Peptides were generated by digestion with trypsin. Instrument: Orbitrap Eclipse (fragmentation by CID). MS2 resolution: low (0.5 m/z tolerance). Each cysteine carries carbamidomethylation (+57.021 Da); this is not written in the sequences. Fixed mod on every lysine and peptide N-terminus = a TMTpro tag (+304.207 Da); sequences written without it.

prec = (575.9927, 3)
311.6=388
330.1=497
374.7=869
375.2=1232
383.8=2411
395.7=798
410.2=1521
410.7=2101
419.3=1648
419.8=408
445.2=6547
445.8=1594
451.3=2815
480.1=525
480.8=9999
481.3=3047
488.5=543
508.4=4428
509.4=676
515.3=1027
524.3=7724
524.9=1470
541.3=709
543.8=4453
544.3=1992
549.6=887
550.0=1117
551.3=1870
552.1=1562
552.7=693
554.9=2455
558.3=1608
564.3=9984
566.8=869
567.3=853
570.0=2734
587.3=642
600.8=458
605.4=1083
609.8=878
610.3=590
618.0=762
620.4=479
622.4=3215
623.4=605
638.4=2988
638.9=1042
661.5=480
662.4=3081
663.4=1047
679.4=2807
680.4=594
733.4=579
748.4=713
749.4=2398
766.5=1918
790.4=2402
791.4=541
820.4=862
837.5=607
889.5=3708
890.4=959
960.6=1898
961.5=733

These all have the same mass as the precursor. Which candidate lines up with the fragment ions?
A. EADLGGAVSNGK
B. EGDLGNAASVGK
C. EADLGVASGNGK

Option C.

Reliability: very high
Assigned peaks:
| m/z | ion |
|---|---|
| 383.8 | y(5)++ |
| 419.3 | y(6)++ |
| 445.2 | b(6)++ |
| 451.3 | y(1) |
| 480.8 | b(7)++ |
| 508.4 | y(2) |
| 509.4 | y(2) M+1 |
| 515.3 | b(8)-H2O++ |
| 524.3 | b(8)++ |
| 543.8 | b(9)-H2O++ |
| 570.0 | prec-H2O+++ |
| 605.4 | y(3)-NH3 |
| 609.8 | b(10)++ |
| 620.4 | b(3) |
| 622.4 | y(3) |
| 623.4 | y(3) M+1 |
| 661.5 | y(4)-H2O |
| 662.4 | y(4)-NH3 |
| 663.4 | y(4)-NH3 M+1 |
| 679.4 | y(4) |
| 680.4 | y(4) M+1 |
| 733.4 | b(4) |
| 748.4 | y(5)-H2O |
| 766.5 | y(5) |
| 790.4 | b(5) |
| 791.4 | b(5) M+1 |
| 820.4 | y(6)-NH3 |
| 837.5 | y(6) |
| 889.5 | b(6) |
| 890.4 | b(6) M+1 |
| 960.6 | b(7) |
| 961.5 | b(7) M+1 |